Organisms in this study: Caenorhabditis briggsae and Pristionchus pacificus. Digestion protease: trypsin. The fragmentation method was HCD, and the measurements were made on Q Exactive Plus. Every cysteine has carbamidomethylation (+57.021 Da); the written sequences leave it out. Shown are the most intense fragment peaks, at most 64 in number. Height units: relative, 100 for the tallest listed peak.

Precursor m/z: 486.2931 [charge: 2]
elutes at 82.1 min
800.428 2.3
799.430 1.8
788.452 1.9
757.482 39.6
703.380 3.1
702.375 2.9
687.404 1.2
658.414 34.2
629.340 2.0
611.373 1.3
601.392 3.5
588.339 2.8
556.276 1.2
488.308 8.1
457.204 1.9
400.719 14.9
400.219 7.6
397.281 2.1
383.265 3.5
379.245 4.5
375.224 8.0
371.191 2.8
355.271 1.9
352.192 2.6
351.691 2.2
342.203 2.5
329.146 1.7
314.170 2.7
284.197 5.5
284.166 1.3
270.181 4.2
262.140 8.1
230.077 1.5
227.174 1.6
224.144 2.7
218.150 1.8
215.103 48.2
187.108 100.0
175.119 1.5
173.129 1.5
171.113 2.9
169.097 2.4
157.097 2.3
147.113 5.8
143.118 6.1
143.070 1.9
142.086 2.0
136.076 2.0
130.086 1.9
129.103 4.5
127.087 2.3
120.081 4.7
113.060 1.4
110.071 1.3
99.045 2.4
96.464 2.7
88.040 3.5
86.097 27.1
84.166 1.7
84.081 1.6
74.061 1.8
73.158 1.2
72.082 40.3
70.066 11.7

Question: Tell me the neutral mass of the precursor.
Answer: The m/z less the proton mass (1.00728), all multiplied by 2, is 970.572 Da.

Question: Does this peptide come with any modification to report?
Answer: No, nothing to report.

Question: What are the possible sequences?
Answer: DVVGIILDK
Confidence: near certain, 99%

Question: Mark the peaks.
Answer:
| m/z | ion |
|---|---|
| 72.082 | immonium V |
| 84.081 | immonium K-NH3 |
| 86.097 | immonium L/I |
| 88.040 | a1 |
| 129.103 | y1-H2O |
| 130.086 | y1-NH3 |
| 143.118 | internal-GI-CO |
| 147.113 | y1 |
| 157.097 | internal-VG |
| 171.113 | internal-GI |
| 187.108 | a2 |
| 215.103 | b2 |
| 227.174 | internal-II |
| 262.140 | y2 |
| 270.181 | internal-VGI |
| 284.197 | internal-GII |
| 314.170 | b3 |
| 342.203 | internal-ILD |
| 371.191 | b4 |
| 375.224 | y3 |
| 379.245 | y7++ |
| 383.265 | internal-VGII |
| 397.281 | internal-GIIL |
| 488.308 | y4 |
| 601.392 | y5 |
| 658.414 | y6 |
| 757.482 | y7 |

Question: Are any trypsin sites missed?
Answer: None.

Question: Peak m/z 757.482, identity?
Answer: The signal at m/z 757.482 is annotated y7: the last 7 residues (VGIILDK), charge 1+.